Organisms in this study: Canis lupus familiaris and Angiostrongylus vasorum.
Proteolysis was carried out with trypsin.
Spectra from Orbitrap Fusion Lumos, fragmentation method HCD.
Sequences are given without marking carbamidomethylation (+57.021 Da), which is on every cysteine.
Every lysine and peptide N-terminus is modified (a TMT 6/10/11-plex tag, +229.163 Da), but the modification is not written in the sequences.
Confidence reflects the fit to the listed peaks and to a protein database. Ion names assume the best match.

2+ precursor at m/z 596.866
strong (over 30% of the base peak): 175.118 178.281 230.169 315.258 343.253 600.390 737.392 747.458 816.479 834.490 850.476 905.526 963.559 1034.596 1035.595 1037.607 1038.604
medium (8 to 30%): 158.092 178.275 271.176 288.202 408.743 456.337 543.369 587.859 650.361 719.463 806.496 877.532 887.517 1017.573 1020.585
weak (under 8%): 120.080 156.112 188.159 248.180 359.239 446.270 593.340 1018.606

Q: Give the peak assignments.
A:
230.17,tag ion
175.12,y(1)
850.48,y(8)
834.49,b(6)
343.25,b(1)
905.53,b(7)
737.39,y(7)
747.46,b(5)
816.48,b(6)-H2O
315.26,a(1)
600.39,b(4)
887.52,b(7)-H2O
456.34,b(2)
543.37,b(3)
271.18,y(2)-NH3
587.86,parent-H2O++
158.09,y(1)-NH3
877.53,a(7)
719.46,a(5)
650.36,y(6)
806.50,a(6)
288.20,y(2)
1018.61,b(8)
359.24,y(3)
120.08,imm(F)
446.27,y(4)
593.34,y(5)

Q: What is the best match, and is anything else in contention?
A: LLSGFSALR (confidence 99%)

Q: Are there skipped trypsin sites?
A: None present.

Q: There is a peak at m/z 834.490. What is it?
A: Assignment for m/z 834.490: b(6), i.e. the first 6 residues (LLSGFS), charge 1+.